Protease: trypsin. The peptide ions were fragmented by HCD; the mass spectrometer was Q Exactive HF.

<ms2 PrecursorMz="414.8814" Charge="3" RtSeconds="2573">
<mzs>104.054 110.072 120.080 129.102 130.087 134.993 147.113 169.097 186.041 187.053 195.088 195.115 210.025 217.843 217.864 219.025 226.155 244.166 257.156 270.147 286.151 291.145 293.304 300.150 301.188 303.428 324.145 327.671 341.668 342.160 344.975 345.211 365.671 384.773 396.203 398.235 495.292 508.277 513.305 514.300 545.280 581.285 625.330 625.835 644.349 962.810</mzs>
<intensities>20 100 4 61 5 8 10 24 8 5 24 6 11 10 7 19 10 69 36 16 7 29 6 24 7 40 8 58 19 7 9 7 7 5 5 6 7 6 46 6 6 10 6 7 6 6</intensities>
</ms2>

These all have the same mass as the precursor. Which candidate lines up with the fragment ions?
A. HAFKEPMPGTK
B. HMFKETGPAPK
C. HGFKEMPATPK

Choice C, HGFKEMPATPK. For the b and y ions, the match counts are 1 for A, 2 for B and 10 for C.

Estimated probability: 99%
Ions assigned:
110.07	immonium H
244.17	y2
129.10	y1-H2O
513.31	y5
257.16	y5++
291.15	b5-H2O++
300.15	b5++
169.10	int PA
195.09	b2
104.05	immonium M
270.15	int PAT
581.29	b5-H2O
226.16	y2-H2O
147.11	y1
324.15	b3-H2O
342.16	b3
365.67	b6++
345.21	y3
495.29	y5-H2O
398.24	y4-H2O
644.35	y6
130.09	y1-NH3
120.08	immonium F